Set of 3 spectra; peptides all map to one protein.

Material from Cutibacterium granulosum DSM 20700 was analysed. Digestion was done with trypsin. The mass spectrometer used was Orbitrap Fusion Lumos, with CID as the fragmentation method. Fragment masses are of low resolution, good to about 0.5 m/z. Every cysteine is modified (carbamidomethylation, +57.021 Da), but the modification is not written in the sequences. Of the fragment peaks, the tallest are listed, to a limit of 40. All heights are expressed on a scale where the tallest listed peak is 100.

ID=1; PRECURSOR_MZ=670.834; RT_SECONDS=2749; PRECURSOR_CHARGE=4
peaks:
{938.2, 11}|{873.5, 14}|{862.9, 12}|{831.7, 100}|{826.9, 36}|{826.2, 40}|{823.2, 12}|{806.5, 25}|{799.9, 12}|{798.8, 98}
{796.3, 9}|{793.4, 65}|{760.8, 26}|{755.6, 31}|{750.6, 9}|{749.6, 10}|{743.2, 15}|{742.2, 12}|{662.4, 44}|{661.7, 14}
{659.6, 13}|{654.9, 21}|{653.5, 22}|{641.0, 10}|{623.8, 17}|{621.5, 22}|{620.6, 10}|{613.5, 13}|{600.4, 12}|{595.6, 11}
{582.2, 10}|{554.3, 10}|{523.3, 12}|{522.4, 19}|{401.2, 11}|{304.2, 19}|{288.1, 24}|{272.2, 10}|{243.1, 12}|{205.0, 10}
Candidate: GM(ox)VLCKPGSTTPHTDFEGQVYVLK (confidence 98%)
Peak annotations: {"b2+": 205.0, "y2-NH3+": 243.1, "b3+": 304.2, "y4+": 522.4, "y5+": 621.5, "b12++": 623.8, "y18+++": 659.6, "y6+": 749.6, "y20+++": 755.6, "y21+++": 793.4, "y7+": 806.5, "y22+++": 826.2, "b16++": 873.5, "b17++": 938.2}

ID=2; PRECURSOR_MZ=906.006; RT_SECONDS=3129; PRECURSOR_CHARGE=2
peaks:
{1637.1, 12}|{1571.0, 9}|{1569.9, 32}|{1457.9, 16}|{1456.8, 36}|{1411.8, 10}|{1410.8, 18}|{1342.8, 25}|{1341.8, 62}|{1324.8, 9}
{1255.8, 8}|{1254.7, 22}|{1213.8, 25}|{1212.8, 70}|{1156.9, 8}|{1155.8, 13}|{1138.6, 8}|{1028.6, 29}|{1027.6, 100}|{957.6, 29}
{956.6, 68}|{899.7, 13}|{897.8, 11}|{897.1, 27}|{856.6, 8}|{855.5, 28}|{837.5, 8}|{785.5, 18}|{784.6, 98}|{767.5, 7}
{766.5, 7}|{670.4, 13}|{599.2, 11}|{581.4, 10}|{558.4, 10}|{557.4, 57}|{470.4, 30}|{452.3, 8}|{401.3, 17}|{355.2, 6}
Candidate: KILDEGQAGDNIGVLLR (confidence 99%)
Peak annotations: {"b3+": 355.2, "y3+": 401.3, "b4-H2O+": 452.3, "b4+": 470.4, "y5+": 557.4, "y5+ M+1": 558.4, "b5-H2O+": 581.4, "y6+": 670.4, "b7-H2O+": 766.5, "y7+": 784.6, "b8-H2O+": 837.5, "b8+": 855.5, "b8+ M+1": 856.6, "parent-H2O++": 897.1, "y8+": 899.7, "y9+": 956.6, "y9+ M+1": 957.6, "y10+": 1027.6, "y10+ M+1": 1028.6, "y11-NH3+": 1138.6, "y11+": 1155.8, "y11+ M+1": 1156.9, "y12+": 1212.8, "y12+ M+1": 1213.8, "b12+": 1254.7, "b12+ M+1": 1255.8, "y13-NH3+": 1324.8, "y13+": 1341.8, "y13+ M+1": 1342.8, "b14+": 1410.8, "b14+ M+1": 1411.8, "y14+": 1456.8, "y14+ M+1": 1457.9, "y15+": 1569.9, "y15+ M+1": 1571.0, "b16+": 1637.1}

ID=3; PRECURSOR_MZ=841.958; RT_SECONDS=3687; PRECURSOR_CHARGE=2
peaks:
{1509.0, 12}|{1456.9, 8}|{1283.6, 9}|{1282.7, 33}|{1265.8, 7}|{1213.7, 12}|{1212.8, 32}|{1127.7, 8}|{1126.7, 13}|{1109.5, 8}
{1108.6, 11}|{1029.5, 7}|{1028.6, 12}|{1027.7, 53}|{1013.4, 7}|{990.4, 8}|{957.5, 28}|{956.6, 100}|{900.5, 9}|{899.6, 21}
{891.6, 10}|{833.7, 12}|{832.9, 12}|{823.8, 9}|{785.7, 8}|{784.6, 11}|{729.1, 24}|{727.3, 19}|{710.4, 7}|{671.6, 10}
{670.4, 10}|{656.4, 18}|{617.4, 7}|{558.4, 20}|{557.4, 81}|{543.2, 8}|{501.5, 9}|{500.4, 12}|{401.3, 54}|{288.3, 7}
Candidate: ILDEGQAGDNIGVLLR (confidence 99%)
Peak annotations: {"y2+": 288.3, "y3+": 401.3, "y4+": 500.4, "y5+": 557.4, "y5+ M+1": 558.4, "b6+": 656.4, "y6+": 670.4, "b7-NH3+": 710.4, "b7+": 727.3, "y14++": 729.1, "y7+": 784.6, "parent-H2O++": 832.9, "y8+": 899.6, "y8+ M+1": 900.5, "y9+": 956.6, "y9+ M+1": 957.5, "b10+": 1013.4, "y10+": 1027.7, "y10+ M+1": 1028.6, "b11-H2O+": 1108.6, "b11+": 1126.7, "b11+ M+1": 1127.7, "y12+": 1212.8, "y12+ M+1": 1213.7, "b13-NH3+": 1265.8, "b13+": 1282.7, "b13+ M+1": 1283.6, "y14+": 1456.9, "b15+": 1509.0}

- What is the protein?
  Elongation factor Tu (tuf, U1G9Y4).

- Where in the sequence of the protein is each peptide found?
  KILDEGQAGDNIGVLLR (267-283), ILDEGQAGDNIGVLLR (268-283), GMVLCKPGSTTPHTDFEGQVYVLK (293-316).

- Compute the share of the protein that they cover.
  Of 397 residues, they cover 41 (10%).